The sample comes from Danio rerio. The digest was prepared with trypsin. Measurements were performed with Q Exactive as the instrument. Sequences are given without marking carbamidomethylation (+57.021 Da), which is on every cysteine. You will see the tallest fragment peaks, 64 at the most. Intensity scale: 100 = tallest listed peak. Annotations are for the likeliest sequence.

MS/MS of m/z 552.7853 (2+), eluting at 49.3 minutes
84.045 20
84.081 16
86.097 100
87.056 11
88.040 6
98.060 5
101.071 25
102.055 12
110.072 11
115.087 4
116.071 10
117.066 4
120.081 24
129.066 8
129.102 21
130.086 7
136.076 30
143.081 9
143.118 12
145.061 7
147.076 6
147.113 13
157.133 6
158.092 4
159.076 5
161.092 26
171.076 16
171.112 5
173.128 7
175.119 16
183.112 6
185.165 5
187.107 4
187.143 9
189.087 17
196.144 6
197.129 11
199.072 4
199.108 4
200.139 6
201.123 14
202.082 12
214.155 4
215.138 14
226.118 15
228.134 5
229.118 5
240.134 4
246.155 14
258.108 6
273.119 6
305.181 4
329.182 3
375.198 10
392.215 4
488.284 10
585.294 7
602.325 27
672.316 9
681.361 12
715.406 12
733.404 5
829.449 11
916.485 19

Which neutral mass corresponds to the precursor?
1103.556 Da, which is the difference m/z − 1.00728 multiplied by 2.

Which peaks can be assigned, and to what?
84.045 is Imm-E-H2O, 86.097 is Imm-L/I, 87.056 is Imm-N, 102.055 is Imm-E, 158.092 is y1-NH3+, 161.092 is a2+, 171.076 is b2-H2O+, 175.119 is y1+, 189.087 is b2+, 246.155 is y2+, 258.108 is b3-H2O+, 375.198 is y3+, 488.284 is y4+, 585.294 is y5-NH3+, 602.325 is y5+, 715.406 is y6+, 829.449 is y7+, 916.485 is y8+

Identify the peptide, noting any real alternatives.
TSSNLNIEAR (confidence 99%)